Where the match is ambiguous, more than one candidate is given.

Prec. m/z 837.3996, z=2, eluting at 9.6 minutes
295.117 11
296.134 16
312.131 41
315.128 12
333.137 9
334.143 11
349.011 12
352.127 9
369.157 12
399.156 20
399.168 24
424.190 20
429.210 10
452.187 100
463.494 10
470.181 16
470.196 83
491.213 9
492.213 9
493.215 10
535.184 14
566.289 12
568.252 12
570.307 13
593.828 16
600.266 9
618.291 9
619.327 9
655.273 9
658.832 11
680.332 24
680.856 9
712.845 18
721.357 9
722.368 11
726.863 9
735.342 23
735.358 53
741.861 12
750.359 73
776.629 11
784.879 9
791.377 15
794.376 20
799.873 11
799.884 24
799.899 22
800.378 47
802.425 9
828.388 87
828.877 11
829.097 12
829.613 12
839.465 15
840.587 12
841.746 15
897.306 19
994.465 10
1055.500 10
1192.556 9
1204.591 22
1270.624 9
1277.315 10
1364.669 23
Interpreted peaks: 333.137 y3, 491.213 y5, 994.465 y9, 1204.591 y11, 750.359 y14^2, 312.131 b3, 399.168 b4, 470.196 b5, 680.332 b7, 1270.624 b12, 735.358 b14^2, 799.884 b15^2, 315.128 y3-H2O, 741.861 y14-NH3^2, 784.879 y15-H2O^2, 452.187 b5-H2O, 791.377 b15-NH3^2, 828.388 parent-H2O^2, 828.877 parent-NH3^2, 296.134 int HSA
Possible sequences:
1. SSHSAPIRPSYSAQEG [very high]
Mods: none; Calculated mass: 1672.7805 Da; Explained intensity: 52%; Bonds covered: 10 of 15; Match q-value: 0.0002; Species: Mus musculus; Observed mass: 1672.785 Da

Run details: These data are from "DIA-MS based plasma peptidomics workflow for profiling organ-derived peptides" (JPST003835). The biological source of the sample is Mus musculus. Sample details: material: kidney; extract: endogenous peptide extract. Sample preparation did not include digestion with a protease. Spectra were acquired on timsTOF HT.